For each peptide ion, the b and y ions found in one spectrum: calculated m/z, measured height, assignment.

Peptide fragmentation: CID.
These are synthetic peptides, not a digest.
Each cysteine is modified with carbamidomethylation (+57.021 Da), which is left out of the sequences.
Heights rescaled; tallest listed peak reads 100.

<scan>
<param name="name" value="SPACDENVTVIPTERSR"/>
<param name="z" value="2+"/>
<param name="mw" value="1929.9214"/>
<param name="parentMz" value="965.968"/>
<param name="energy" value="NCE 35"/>
<masses>418.252 529.801 531.187 579.336 636.357 648.342 660.229 700.878 745.395 758.392 774.272 838.407 858.479 873.341 873.926 922.452 957.548 1058.595 1073.457 1157.664 1186.541 1271.707 1384.641 1400.749 1669.785 1756.817</masses>
<heights>5 2 4 2 16 1 3 100 20 6 3 16 9 6 48 9 55 7 4 3 5 5 2 6 1 2</heights>
<label>"y3" "y9++" "b5" "y10++" "y11++" "y5" "b6" "y12++" "y6" "y13++" "b7" "y14++" "y7" "b8" "y15++" "y16++" "y8" "y9" "b10" "y10" "b11" "y11" "b13" "y12" "b15" "b16"</label>
</scan>

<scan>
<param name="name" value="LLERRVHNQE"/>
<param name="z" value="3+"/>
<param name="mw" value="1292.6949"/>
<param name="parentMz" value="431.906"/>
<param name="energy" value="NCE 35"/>
<masses>148.060 227.175 256.663 276.119 313.648 334.714 356.218 384.248 390.162 391.699 452.777 469.749 509.799 512.319 527.221 534.271 573.828 590.813</masses>
<heights>14 14 2 4 1 8 22 10 14 6 67 46 82 9 15 19 100 22</heights>
<label>"y1" "b2" "b4++" "y2" "y5++" "b5++" "b3" "b6++" "y3" "y6++" "b7++" "y7++" "b8++" "b4" "y4" "y8++" "b9++" "y9++"</label>
</scan>

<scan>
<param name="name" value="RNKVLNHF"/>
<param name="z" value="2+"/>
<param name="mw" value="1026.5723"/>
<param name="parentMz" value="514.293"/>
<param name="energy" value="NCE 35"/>
<masses>166.086 303.145 399.246 417.188 431.754 436.243 498.315 530.272 611.399 629.341 725.442 757.436 862.501</masses>
<heights>2 6 1 3 100 2 7 1 6 2 11 1 1</heights>
<label>"y1" "y2" "b3" "y3" "b7++" "y7++" "b4" "y4" "b5" "y5" "b6" "y6" "b7"</label>
</scan>

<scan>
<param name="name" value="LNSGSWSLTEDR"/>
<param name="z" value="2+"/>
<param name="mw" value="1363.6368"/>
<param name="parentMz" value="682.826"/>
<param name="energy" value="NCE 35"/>
<masses>228.134 290.146 315.166 372.188 419.188 459.220 497.235 520.236 569.262 626.284 633.320 645.299 720.352 732.331 845.415 906.432 946.463 993.464 1050.485 1075.505 1137.517 1190.532 1251.560</masses>
<heights>16 14 7 3 21 5 3 71 17 16 38 15 100 5 9 72 3 27 37 5 99 7 3</heights>
<label>"b2" "y2" "b3" "b4" "y3" "b5" "y8++" "y4" "y10++" "y11++" "y5" "b6" "y6" "b7" "b8" "y7" "b9" "y8" "y9" "b10" "y10" "b11" "y11"</label>
</scan>

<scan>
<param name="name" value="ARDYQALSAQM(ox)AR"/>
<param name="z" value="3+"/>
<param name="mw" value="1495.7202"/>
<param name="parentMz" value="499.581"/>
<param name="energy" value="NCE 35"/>
<masses>175.119 246.156 253.622 261.129 296.647 317.651 340.163 343.172 353.169 393.191 396.705 409.711 432.224 453.227 488.746 506.236 521.250 552.775 577.785 592.287 626.293 634.294 635.298 661.812 679.319 705.331 792.403 818.416 863.440 905.448 976.485</masses>
<heights>3 13 1 4 7 6 31 3 16 19 15 100 8 27 22 2 59 18 3 31 40 9 5 10 79 32 7 15 2 3 1</heights>
<label>"y1" "y2" "b4++" "y4++" "y5++" "b5++" "y6++" "b3" "b6++" "y3" "y7++" "b7++" "y8++" "b8++" "b9++" "b4" "y4" "b10++" "y10++" "y5" "b11++" "b5" "y11++" "b12++" "y6" "b6" "y7" "b7" "y8" "b8" "b9"</label>
</scan>

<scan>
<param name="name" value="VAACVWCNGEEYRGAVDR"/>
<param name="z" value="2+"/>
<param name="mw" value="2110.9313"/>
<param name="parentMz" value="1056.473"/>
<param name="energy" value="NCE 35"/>
<masses>389.214 402.181 460.251 501.249 517.273 687.328 713.312 806.352 836.437 847.359 855.886 862.369 935.902 961.402 965.480 969.417 971.420 1006.939 1018.423 1147.466 1151.544 1265.587 1276.509 1439.572 1595.673 1611.697 1652.694 1723.732 1822.800 1937.827</masses>
<heights>2 2 2 3 16 8 4 5 15 6 6 2 7 2 9 5 10 6 2 5 2 2 6 1 17 1 2 3 2 100</heights>
<label>"y3" "b4" "y4" "b5" "y5" "b6" "y12++" "y13++" "y7" "b7" "y14++" "b15++" "y15++" "b8" "y8" "b17++" "y16++" "y17++" "b9" "b10" "y10" "y11" "b11" "b12" "b13" "y13" "b14" "b15" "b16" "b17"</label>
</scan>

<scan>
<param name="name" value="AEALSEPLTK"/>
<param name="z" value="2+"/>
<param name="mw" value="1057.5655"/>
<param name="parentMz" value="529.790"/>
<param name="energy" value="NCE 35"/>
<masses>201.087 248.160 272.124 361.245 385.208 394.232 429.750 458.297 472.240 494.271 587.340 601.283 674.372 698.336 787.456 811.420 858.493 912.467</masses>
<heights>29 3 35 2 29 2 15 24 14 10 24 11 100 1 37 3 68 9</heights>
<label>"b2" "y2" "b3" "y3" "b4" "y7++" "y8++" "y4" "b5" "y9++" "y5" "b6" "y6" "b7" "y7" "b8" "y8" "b9"</label>
</scan>

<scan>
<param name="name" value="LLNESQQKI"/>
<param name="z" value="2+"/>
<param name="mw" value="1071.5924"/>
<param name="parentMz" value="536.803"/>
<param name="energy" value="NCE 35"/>
<masses>227.175 260.197 341.218 388.255 423.719 470.261 471.256 480.261 516.314 557.293 603.346 685.352 732.389 813.410 846.432 941.505 959.516</masses>
<heights>24 12 8 6 16 15 32 10 6 5 28 8 18 25 100 9 5</heights>
<label>"b2" "y2" "b3" "y3" "y7++" "b4" "b8++" "y8++" "y4" "b5" "y5" "b6" "y6" "b7" "y7" "b8" "y8"</label>
</scan>

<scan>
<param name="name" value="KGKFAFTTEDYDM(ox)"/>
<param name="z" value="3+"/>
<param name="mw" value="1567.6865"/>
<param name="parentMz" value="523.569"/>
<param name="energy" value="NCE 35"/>
<masses>166.053 281.080 340.200 390.724 441.248 444.144 461.287 505.769 559.170 563.282 644.814 679.393 702.328 720.803 881.488</masses>
<heights>8 10 2 2 2 3 1 14 1 30 35 2 100 1 2</heights>
<label>"y1" "y2" "b6++" "b7++" "b8++" "y3" "b4" "b9++" "y4" "b10++" "b11++" "b6" "b12++" "y12++" "b8"</label>
</scan>

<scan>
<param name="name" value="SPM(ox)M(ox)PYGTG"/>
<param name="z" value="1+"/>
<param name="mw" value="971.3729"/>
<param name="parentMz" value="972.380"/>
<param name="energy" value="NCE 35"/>
<masses>332.127 397.172 479.163 494.225 576.216 641.260 739.279 788.295 796.300 885.348 897.348</masses>
<heights>4 5 100 91 6 35 61 80 35 14 70</heights>
<label>"b3" "y4" "b4" "y5" "b5" "y6" "b6" "y7" "b7" "y8" "b8"</label>
</scan>

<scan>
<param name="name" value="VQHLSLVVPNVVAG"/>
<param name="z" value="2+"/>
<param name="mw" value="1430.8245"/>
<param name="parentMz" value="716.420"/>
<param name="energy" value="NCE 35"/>
<masses>246.145 389.235 478.277 487.295 544.317 556.309 565.309 593.851 602.856 643.385 655.377 666.885 678.393 678.904 754.446 777.462 876.530 1087.626 1186.694</masses>
<heights>1 2 2 1 14 71 3 73 4 73 28 1 4 56 2 37 100 2 12</heights>
<label>"y3" "b7++" "b4" "b9++" "b10++" "y6" "b5" "b11++" "y12++" "b12++" "y7" "y13++" "b6" "b13++" "y8" "b7" "b8" "b10" "b11"</label>
</scan>

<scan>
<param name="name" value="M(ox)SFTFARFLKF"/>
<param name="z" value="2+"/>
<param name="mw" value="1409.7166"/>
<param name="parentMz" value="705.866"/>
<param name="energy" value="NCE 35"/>
<masses>235.075 294.181 382.143 391.240 407.265 429.202 464.774 483.191 502.737 515.298 554.334 559.279 588.832 623.326 630.259 632.348 710.435 781.472 857.397 928.540 1004.466 1029.588 1117.550 1176.656 1263.688</masses>
<heights>2 12 14 1 3 4 9 4 20 6 8 12 46 25 9 23 3 17 12 16 16 17 100 7 2</heights>
<label>"b2" "y2" "b3" "y6++" "y3" "b7++" "y7++" "b4" "b8++" "y8++" "y4" "b9++" "y9++" "b10++" "b5" "y10++" "y5" "y6" "b7" "y7" "b8" "y8" "b9" "y9" "y10"</label>
</scan>

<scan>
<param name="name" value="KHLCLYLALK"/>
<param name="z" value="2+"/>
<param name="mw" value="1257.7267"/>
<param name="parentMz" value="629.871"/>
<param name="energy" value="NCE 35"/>
<masses>266.161 379.245 444.318 500.276 556.818 565.823 607.381 880.496 993.580 999.544 1112.629 1130.639</masses>
<heights>2 1 1 2 2 100 4 8 11 2 4 5</heights>
<label>"b2" "b3" "y4" "b8++" "b9++" "y9++" "y5" "y7" "y8" "b8" "b9" "y9"</label>
</scan>